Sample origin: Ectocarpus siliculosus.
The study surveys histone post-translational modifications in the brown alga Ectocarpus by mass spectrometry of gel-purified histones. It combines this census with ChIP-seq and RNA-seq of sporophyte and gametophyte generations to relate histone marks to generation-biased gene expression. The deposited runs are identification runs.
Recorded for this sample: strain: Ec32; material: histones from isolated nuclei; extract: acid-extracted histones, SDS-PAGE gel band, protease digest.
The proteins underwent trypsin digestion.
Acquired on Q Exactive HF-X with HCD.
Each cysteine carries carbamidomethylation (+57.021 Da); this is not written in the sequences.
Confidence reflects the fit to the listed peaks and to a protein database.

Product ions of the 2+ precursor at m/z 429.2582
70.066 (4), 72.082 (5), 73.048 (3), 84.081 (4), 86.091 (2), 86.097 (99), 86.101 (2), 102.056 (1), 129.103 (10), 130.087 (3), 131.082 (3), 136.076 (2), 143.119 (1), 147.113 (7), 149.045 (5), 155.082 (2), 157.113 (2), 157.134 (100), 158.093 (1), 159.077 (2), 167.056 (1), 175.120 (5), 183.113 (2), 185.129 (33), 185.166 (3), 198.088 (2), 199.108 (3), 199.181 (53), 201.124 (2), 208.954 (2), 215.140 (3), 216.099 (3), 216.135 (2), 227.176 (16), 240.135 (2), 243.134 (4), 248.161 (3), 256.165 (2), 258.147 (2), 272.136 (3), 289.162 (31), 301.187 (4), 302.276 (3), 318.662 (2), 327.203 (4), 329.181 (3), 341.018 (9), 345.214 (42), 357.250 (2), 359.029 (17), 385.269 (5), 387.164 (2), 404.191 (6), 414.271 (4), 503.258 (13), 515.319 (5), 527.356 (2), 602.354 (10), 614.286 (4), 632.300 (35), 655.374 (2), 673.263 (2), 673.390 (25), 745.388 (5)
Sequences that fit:
1. AIASGLPTK (near certain)
Calculated mass: 856.5018 Da
Mass error: +0.0 ppm
Bond coverage: 6 of 8
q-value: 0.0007
From protein: non-specific serine/threonine protein kinase (Esi_0060_0082, D8LQT3)
Protein's organism: Ectocarpus siliculosus
Measured neutral mass: 856.502 Da
What each peak is: Imm-P 70.07; Imm-K-NH3 84.08; Imm-L/I 86.10; y(1)-H2O 129.10; y(1)-NH3 130.09; internal-AS-CO 131.08; y(1) 147.11; a(2) 157.13; internal-AS 159.08; b(2) 185.13; internal-ASG-H2O 198.09; internal-PT 199.11; internal-ASG 216.10; internal-SGL-H2O 240.14; y(2) 248.16; b(3) 256.17; internal-SGL 258.15; y(3)-H2O 327.20; internal-IASG 329.18; y(3) 345.21; y(5) 515.32; y(6) 602.35; y(7)-H2O 655.37; y(7) 673.39